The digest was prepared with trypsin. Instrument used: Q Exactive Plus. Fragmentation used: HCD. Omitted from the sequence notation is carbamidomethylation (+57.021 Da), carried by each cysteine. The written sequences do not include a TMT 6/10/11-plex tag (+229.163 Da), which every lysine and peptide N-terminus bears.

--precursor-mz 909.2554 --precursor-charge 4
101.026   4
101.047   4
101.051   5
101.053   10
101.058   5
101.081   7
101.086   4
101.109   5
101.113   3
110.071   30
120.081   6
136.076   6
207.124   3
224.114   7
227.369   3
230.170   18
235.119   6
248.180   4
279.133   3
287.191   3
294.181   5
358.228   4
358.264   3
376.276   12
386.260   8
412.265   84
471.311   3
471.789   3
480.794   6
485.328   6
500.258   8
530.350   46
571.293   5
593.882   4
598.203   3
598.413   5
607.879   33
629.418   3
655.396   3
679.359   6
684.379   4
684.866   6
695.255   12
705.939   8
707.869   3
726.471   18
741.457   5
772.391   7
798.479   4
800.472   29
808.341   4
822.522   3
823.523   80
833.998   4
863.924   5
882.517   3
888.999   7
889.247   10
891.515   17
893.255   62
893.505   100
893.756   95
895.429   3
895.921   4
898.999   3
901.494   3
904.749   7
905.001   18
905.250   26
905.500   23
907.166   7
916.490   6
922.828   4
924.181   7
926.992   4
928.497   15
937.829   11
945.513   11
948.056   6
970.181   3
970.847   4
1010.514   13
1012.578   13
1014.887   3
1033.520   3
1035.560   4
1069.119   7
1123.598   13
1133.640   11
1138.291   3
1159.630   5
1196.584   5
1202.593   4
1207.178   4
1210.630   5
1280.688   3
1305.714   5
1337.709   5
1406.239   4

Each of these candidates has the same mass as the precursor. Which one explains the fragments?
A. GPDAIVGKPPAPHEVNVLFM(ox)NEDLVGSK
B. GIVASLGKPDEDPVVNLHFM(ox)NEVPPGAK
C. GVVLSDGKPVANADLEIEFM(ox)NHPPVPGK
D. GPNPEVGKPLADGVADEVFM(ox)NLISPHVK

The answer is C, GVVLSDGKPVANADLEIEFM(ox)NHPPVPGK. Matched b and y ions by option: 4 for A, 2 for B, 33 for C and 2 for D.

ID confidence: near certain, 99%
Peak identities:
110.071: imm(H)
120.081: imm(F)
207.124: int. HP-CO
230.170: cleaved tag
235.119: int. HP
287.191: b1
294.181: int. PPV
358.264: a2
376.276: y1
386.260: b2
412.265: y6++
480.794: y7++
485.328: b3
530.350: y3
598.413: b4
607.879: b8++
629.418: y4
684.866: y10++
705.939: b10++
726.471: y5
741.457: b11++
798.479: b12++
800.472: b6
823.523: y6
833.998: b13++
891.515: b14++
893.255: parent-CH4SO++++
893.505: parent-CH4SO++++ 13C
893.756: parent-CH4SO++++ 13C2
904.749: parent-H2O++++
905.001: parent-NH3++++
905.250: parent-NH3++++ 13C
905.500: parent-NH3++++ 13C2
926.992: y14++
937.829: b22+++
945.513: y22+++
948.056: b15++
970.181: b23+++
1012.578: b16++
1035.560: b25+++
1069.119: b17++
1133.640: b18++
1207.178: b19++
1210.630: y20++
1280.688: b20++
1337.709: b21++
1406.239: b22++